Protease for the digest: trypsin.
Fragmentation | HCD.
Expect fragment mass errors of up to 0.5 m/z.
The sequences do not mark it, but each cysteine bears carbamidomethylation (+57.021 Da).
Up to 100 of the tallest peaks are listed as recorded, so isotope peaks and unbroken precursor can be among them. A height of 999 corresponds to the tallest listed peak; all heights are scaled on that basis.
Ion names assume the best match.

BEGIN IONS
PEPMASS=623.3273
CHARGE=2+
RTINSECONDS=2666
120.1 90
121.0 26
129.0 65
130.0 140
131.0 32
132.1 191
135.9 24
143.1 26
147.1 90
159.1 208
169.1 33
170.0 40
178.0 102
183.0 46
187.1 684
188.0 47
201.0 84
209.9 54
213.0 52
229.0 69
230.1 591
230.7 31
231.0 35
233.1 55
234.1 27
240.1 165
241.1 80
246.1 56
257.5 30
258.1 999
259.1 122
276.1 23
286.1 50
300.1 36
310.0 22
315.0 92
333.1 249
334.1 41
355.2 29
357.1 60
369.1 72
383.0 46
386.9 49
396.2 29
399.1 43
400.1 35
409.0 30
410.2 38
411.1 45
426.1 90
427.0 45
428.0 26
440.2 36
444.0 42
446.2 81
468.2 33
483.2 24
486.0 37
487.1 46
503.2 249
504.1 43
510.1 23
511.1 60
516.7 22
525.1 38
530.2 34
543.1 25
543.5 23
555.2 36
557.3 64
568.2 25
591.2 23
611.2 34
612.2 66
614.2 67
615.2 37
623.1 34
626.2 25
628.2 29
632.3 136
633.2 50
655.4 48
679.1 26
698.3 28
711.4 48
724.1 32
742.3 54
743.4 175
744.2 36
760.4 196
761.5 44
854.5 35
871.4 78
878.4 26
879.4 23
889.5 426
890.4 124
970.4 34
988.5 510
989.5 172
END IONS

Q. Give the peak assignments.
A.
mz,ion
258.1,b2
230.1,a2
988.5,y9
889.5,y8
333.1,y3
503.2,y5
159.1,imm(W)
760.4,y7
743.4,b6 or y7-NH3
989.5,y9 13C
240.1,b2-H2O
130.0,y1-NH3
632.3,y6
890.4,y8 13C
147.1,y1
446.2,y4
871.4,y8-H2O
129.0,y1-H2O
357.1,b3
246.1,y2
742.3,y7-H2O
633.2,y6 13C
761.5,y7 13C
504.1,y5 13C
468.2,b4-H2O

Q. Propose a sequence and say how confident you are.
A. AWVEQEGISVK (secure)

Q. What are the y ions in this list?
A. y1, y2, y3, y4, y5, y6, y7, y8 and y9.